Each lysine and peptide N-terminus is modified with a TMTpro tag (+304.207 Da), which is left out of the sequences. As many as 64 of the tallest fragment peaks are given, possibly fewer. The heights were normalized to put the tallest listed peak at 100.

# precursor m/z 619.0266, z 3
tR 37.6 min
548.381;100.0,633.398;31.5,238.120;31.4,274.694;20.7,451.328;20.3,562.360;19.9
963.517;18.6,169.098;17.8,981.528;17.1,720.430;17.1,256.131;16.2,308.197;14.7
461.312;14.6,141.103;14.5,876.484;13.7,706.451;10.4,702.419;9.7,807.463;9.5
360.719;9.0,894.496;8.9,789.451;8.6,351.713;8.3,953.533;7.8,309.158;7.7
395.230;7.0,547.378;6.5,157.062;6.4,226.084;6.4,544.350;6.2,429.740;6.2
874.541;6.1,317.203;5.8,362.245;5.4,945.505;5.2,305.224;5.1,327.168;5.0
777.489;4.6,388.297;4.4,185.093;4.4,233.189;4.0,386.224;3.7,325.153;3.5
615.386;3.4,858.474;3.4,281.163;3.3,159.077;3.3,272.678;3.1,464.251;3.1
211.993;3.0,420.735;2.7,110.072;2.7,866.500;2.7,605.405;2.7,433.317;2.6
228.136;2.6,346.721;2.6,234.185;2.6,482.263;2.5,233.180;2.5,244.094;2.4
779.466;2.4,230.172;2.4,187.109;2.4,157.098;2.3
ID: GVTASSSSPASAPK
Confidence in the match: 0.99
Alternatives: n/a
Modified residues: only the fixed ones; Formula: C67[13C]14H137N17[15N]4O27; Theoretical neutral mass: 1854.0344 Da; Precursor mass error: +12.7 ppm; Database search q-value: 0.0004; Protein's organism: Mus musculus; Residues whose order the peaks leave open: S11-A12
Fragment assignments: 451.328 is y1; 548.381 is y2; 274.694 is y2^2; 706.451 is y4; 777.489 is y5; 874.541 is y6; 362.245 is b1; 461.312 is b2; 562.360 is b3; 633.398 is b4; 720.430 is b5; 807.463 is b6; 894.496 is b7; 981.528 is b8; 544.350 is b3-H2O; 615.386 is b4-H2O; 702.419 is b5-H2O; 789.451 is b6-H2O; 876.484 is b7-H2O; 963.517 is b8-H2O; 433.317 is a2; 605.405 is a4; 779.466 is a6; 866.500 is a7; 953.533 is a8; 141.103 is internal PA-CO; 157.098 is internal SP-CO; 159.077 is internal AS; 169.098 is internal PA; 185.093 is internal SP; 238.120 is internal SPA-H2O; 256.131 is internal SPA; 327.168 is internal PASA

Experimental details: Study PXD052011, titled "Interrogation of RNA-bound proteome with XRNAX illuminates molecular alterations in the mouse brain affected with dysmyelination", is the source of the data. Sample organism: Mus musculus. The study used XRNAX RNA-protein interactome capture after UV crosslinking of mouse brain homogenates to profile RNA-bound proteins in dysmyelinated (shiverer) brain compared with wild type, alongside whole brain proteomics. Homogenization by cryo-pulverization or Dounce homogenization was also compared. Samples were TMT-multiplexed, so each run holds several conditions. Conditions of this sample: material: whole brain. enzyme=trypsin. The peptide ions were fragmented by HCD; the mass spectrometer was Q Exactive HF-X.